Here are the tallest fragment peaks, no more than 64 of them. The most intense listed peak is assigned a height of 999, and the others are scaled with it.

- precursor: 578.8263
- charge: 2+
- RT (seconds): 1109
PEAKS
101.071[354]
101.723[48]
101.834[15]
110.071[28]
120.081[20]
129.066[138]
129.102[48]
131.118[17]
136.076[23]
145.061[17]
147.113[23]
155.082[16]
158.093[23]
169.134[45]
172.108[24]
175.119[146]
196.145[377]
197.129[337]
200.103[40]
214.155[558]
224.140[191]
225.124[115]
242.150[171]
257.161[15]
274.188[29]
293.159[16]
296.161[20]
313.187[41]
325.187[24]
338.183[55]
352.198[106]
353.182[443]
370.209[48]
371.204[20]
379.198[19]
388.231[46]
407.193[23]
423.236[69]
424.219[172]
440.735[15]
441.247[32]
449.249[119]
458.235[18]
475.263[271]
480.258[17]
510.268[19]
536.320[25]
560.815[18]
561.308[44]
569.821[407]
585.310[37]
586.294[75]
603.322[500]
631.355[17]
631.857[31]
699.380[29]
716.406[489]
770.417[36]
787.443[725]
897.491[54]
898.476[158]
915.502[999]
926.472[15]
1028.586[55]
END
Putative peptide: QIQALQSNVR (99%)
Mods: none
Error: +1.8 ppm
Explained intensity: 82%
Source protein: Fibrinogen alpha chain (Fga, E9PV24)
Protein's organism: Mus musculus
Measured neutral mass: 1155.638 Da
Specificity: one end was not made by the enzyme
Order not shown by the fragments: none
Fragment ions: 101.071 = a1, 158.093 = y1-17, 172.108 = int QA-28, 175.119 = y1, 200.103 = int QA, 214.155 = a2, 224.140 = b2-18, 225.124 = b2-17, 242.150 = b2, 257.161 = y2-17, 274.188 = y2, 293.159 = y5-18^2, 313.187 = int IQA, 352.198 = b3-18, 353.182 = b3-17, 370.209 = b3, 371.204 = y3-17, 388.231 = y3, 423.236 = b4-18, 424.219 = b4-17, 441.247 = b4, 449.249 = y8-18^2, 458.235 = y4-17, 475.263 = y4, 536.320 = b5-18, 569.821 = prec-18^2, 585.310 = y5-18, 586.294 = y5-17, 603.322 = y5, 699.380 = y6-17, 716.406 = y6, 770.417 = y7-17, 787.443 = y7, 897.491 = y8-18, 898.476 = y8-17, 915.502 = y8, 1028.586 = y9

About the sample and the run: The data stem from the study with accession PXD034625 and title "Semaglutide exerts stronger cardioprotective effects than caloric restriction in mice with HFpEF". This sample is of Mus musculus origin. The sample: material: blood plasma. Digestion: trypsin. The data were collected using HCD fragmentation.